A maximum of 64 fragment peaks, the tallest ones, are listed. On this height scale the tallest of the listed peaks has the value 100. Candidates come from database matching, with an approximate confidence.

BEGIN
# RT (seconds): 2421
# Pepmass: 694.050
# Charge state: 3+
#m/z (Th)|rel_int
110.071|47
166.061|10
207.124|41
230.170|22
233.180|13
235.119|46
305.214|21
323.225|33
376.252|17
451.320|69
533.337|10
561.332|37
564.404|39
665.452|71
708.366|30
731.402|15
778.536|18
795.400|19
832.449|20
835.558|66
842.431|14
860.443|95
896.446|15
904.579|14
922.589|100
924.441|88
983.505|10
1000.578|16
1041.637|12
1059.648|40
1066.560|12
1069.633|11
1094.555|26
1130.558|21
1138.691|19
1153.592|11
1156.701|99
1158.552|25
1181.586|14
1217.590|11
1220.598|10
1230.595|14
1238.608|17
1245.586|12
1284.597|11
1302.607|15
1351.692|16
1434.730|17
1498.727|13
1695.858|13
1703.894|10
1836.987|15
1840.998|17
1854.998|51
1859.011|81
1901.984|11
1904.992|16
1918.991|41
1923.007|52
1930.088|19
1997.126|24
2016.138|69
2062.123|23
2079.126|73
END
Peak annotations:
110.071	imm(H)
207.124	int(PH-CO)
235.119	int(PH)
305.214	intact tag
376.252	b1
451.320	y1
533.337	a3
561.332	b3
564.404	y2
665.452	y3
708.366	b4
731.402	b5-CH4SO
778.536	y4
795.400	b5
835.558	y5
860.443	b6-CH4SO
896.446	a6
904.579	y6-H2O
922.589	y6
924.441	b6
1041.637	y7-H2O
1059.648	y7
1094.555	b8-CH4SO
1130.558	a8
1138.691	y8-H2O
1156.701	y8
1158.552	b8
1181.586	b9-CH4SO
1217.590	a9
1238.608	b10-CH4SO
1245.586	b9
1284.597	b10-H2O
1302.607	b10
1351.692	b11-CH4SO
1498.727	b12-H2O
Candidate peptides:
- [TMTpro]-AGQM[Oxidation]SEPHSGLTLK[TMTpro]	firm, 99%
PTMs: a TMTpro tag on the N-terminus, oxidation on M4 and a TMTpro tag on K14
Intensity explained: 62%
Bond coverage: 12 of 13
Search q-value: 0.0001
Stretches of unproven order: G2-Q3

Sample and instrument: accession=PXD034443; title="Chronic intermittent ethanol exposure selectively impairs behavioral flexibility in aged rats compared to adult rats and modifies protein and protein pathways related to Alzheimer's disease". The material is from Rattus norvegicus. Conditions of this sample: material: hippocampus; time: aged (70 weeks old at start); tmt mix: ethanol gavage and water gavage rats; fraction: 3. The digestion used trypsin. The mass spectrometer was Q Exactive HF.